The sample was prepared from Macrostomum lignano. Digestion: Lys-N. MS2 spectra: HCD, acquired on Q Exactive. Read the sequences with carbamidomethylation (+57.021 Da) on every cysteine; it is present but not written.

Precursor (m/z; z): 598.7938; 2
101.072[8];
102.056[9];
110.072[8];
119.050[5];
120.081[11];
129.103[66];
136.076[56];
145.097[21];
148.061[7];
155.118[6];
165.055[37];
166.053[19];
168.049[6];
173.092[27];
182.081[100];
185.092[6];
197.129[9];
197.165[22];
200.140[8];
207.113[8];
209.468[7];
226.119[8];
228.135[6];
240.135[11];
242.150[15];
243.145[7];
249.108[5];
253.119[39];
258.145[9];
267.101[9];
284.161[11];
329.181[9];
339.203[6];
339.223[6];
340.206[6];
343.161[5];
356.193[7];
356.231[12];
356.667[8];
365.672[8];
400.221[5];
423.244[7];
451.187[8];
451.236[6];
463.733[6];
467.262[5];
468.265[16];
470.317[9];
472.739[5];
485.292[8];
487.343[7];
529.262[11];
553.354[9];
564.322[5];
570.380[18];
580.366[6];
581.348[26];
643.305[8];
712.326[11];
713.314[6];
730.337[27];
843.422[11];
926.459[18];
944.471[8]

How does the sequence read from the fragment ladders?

Charge 2+ and m/z 598.7938 put the neutral mass of the precursor at 1195.573 Da.

b series, reading in from the N-terminus, initial value a proton (1.007):
b2 258.145: +257.138 = a gap that may be E + K, or R + T (this step gives no order)
b3 329.181: +71.036 = A
b4 400.221: +71.040 = A
b5 529.262: +129.041 = E
b6 643.305: +114.043 = N
b7 730.337: +87.032 = S
b8 843.422: +113.085 = L/I
b9 944.471: +101.049 = T
Between the last b ion and the whole peptide (MH+ - H2O): 234.10 = a gap that may be A + Y, or F + S, or H + P (this step gives no order)

Reading, N- to C-terminus: <257.138>AAENSLT<234.10> (unresolved stretches are given as masses). I and L are not distinguished.

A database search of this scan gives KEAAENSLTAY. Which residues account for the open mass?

- KE: calculated 257.138, observed 257.138
- AY: calculated 234.100, observed 234.10
Peptide mass: 1195.572 Da (calculated).

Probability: 0.99
Peaks accounted for: 102.06: imm(E), 136.08: imm(Y), 145.10: internal TA-28, 173.09: internal TA, 182.08: y1, 240.14: b2-18, 253.12: y2, 258.15: b2, 329.18: b3, 356.67: b7-18^2+, 365.67: b7^2+, 400.22: b4, 463.73: b9-18^2+, 472.74: b9^2+, 529.26: b5, 643.31: b6, 712.33: b7-18, 713.31: b7-17, 730.34: b7, 843.42: b8, 926.46: b9-18, 944.47: b9